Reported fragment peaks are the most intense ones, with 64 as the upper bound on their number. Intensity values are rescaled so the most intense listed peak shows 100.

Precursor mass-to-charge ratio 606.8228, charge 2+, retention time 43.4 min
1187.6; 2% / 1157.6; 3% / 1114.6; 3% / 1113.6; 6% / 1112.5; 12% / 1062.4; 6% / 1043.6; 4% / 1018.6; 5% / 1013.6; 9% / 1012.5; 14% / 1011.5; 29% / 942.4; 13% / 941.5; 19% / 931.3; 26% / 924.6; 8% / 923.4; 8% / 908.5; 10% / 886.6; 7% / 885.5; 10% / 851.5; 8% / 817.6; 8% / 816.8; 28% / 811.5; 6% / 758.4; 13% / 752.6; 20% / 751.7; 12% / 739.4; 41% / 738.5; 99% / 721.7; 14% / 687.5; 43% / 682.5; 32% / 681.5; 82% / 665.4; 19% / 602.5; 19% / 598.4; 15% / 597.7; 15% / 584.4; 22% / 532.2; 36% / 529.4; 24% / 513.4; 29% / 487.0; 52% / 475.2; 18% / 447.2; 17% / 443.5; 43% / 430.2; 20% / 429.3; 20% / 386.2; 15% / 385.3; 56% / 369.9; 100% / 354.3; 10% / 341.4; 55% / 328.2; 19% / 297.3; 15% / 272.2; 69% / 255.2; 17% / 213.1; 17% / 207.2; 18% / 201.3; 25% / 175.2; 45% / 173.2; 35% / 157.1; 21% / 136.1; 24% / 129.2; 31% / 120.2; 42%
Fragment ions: 175.2 y1; 272.2 y2; 385.3 y3; 513.4 y4; 584.4 y5; 681.5 y6; 341.4 y6^2; 738.5 y7; 369.9 y7^2; 885.5 y8; 443.5 y8^2; 487.0 y9^2; 328.2 b3; 475.2 b4; 532.2 b5; 941.5 b9; 157.1 y1-18; 255.2 y2-17; 811.5 b8-17; 923.4 b9-18; 924.6 b9-17; 213.1 a2; 447.2 a4; 597.7 precursor-18^2; 120.2 F immonium; 386.2 y3+i; 682.5 y6+i; 739.4 y7+i; 886.6 y8+i; 942.4 b9+i
Best candidate: (pyro)-QESFGPAKLPR
How sure: confident, 99%
Mods: cyclisation to pyroglutamate on the N-terminus
Elemental formula: C55H85N15O16
Error: +1.0 ppm
Intensity explained: 65%
Bond coverage: 9 of 10
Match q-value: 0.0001
Order not fixed by the main ion series: Q1-E2

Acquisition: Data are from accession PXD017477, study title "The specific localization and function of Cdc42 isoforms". Species of origin: Homo sapiens. Experimental condition: strain: HEK; material: cell lysate; extract: GFP-Trap immunoprecipitation, on-bead trypsin/LysC digest; time: 2 days after transfection. Cleaved with trypsin. The peptide ions were fragmented by HCD; the mass spectrometer was Orbitrap Fusion. The fragment scans are low resolution (about ±0.5 m/z).